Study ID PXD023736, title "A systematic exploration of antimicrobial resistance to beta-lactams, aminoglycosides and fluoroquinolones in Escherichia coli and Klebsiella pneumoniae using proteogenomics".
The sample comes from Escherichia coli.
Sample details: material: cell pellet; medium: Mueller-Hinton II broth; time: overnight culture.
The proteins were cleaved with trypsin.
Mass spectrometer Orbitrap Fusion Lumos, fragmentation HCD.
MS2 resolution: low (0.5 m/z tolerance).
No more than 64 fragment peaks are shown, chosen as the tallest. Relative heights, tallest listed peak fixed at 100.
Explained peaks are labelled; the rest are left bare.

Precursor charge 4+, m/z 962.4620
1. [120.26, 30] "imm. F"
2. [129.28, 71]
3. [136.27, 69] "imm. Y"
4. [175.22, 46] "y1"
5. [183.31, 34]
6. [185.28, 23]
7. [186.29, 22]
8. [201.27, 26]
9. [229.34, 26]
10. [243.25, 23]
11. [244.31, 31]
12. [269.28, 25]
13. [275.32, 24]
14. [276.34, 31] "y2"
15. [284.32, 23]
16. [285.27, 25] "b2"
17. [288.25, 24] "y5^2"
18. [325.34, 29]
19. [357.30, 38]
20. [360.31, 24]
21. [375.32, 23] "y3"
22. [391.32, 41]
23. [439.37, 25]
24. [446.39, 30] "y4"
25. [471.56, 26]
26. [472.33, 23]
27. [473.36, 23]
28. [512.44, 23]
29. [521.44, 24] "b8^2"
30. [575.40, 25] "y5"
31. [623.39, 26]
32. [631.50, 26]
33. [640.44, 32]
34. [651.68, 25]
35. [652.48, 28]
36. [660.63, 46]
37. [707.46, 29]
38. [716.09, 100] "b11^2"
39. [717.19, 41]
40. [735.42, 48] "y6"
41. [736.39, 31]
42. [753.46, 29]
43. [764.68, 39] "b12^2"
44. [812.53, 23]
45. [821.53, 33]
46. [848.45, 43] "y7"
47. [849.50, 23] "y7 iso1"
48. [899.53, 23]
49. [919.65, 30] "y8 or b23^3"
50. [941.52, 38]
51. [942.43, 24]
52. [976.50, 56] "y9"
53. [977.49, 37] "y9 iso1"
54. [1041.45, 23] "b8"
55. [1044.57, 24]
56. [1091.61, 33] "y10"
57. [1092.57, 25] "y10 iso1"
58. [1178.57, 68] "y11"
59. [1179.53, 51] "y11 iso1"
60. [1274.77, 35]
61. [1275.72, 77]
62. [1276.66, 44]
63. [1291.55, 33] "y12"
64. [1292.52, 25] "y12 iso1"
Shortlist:
* M(+15.99)HW(+3.99)QTHTVFNQPIPLNNSNLYLSDGALC(+57.02)EAVTR: likely
Precursor neutral mass: 3845.819 Da